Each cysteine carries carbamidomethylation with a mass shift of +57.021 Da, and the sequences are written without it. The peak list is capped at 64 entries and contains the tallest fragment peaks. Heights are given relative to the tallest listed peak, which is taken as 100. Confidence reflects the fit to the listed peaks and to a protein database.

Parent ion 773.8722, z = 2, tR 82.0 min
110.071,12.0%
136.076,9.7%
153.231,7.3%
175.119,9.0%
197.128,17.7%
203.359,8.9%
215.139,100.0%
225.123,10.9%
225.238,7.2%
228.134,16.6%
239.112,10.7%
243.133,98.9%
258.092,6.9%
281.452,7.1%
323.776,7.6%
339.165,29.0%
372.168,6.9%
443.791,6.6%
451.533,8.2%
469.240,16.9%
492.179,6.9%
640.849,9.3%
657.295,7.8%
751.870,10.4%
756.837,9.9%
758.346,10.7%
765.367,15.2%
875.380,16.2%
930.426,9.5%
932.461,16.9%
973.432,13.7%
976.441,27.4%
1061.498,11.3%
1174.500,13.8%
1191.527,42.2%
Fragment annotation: y4 469.240; y8 875.380; y9 +T 976.441; y11 +NT 1191.527; b2 +EL 243.133; y11-NH3 1174.500; b2-H2O 225.123; a2 215.139; precursor-NH3++ 765.367; int(IN) 228.134; int(YAH) 372.168; Imm-H 110.071; Imm-Y 136.076
Likeliest peptide: ELINTTGDYAHIAE (90%)
Calculated monoisotopic mass: 1545.7311 Da; Precursor mass error: -0.8 ppm; Bond coverage: 5 of 13; Protein: tRNA pseudouridine synthase D (truD, Q8X7Y6); Residues: 336-349; Protein's organism: Escherichia coli; Observed mass: 1545.730 Da; Stretches of unproven order: E1-L2, N4-T5, G7-A10, H11-E14

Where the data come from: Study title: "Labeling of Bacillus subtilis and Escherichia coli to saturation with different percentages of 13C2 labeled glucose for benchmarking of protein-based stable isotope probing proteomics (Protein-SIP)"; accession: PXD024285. The study covers Escherichia coli and Bacillus subtilis subsp. subtilis 6051-HGW. Sample details: strain: K12; material: cells; medium: M9 minimal medium with glucose; treatment: glucose-2-13C labeling; dose: 0% 13C2 glucose (natural abundance). The digestion used trypsin. MS/MS on Q Exactive Plus, fragmentation by HCD.